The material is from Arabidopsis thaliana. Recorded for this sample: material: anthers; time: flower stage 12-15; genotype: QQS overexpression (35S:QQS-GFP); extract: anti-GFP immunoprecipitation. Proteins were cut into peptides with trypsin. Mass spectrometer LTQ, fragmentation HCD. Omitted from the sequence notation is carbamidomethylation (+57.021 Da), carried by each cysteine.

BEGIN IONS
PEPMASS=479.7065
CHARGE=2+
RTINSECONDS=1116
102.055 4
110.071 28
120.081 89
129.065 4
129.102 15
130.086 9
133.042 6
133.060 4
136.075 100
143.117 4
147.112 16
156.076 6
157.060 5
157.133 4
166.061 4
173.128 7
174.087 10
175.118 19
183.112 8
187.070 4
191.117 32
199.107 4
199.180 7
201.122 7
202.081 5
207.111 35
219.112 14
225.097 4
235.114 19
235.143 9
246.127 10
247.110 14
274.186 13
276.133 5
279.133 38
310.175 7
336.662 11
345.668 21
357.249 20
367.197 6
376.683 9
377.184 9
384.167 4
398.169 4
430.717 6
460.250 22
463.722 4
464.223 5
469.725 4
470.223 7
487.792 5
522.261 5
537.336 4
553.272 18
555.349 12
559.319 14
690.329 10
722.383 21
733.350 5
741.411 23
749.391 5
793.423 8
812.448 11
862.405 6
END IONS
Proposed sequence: not identified